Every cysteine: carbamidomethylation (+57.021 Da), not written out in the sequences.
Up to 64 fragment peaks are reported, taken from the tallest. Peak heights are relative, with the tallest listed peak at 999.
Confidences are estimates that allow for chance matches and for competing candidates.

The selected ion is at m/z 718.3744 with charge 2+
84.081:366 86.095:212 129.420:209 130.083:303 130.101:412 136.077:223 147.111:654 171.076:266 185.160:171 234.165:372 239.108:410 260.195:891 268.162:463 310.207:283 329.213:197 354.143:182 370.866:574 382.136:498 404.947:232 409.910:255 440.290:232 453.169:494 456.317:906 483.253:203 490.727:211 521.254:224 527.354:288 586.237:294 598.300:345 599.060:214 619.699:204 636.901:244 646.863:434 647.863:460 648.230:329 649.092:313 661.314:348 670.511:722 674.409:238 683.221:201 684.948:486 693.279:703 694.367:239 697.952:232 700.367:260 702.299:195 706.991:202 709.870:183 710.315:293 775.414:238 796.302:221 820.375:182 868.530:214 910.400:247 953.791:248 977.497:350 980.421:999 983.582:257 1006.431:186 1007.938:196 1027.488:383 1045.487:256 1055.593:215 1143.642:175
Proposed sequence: [+27.9949]-DTHADDLLAPVLK
Reliability: more likely than not
Not ruled out: DT[+27.9949]HADDLLAPVLK [less likely]
Positional isomers that this scan does not fully resolve.
Observed mass: 1434.734 Da
Peak assignments (first sequence): b9 (980.421) | y4 (456.317) | y2 (260.195) | y1 (147.111) | b3 (382.136) | b4 (453.169) | y12++ (646.863) | Imm-K-NH3 (84.081) | y5 (527.354) | y9 (983.582) | b7 (796.302) | Imm-L/I (86.095) | b9++ (490.727) | b6 (683.221) | prec-NH3++ (709.870) | a3 (354.143)

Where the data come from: The sample originates from Morus alba. Conditions of this sample: material: suspension culture cells; extract: total protein, phenol extraction, tryptic digest; time: 72 h. Proteins were digested with trypsin. Recorded with CID fragmentation (instrument: 6550 iFunnel Q-TOF LC/MS).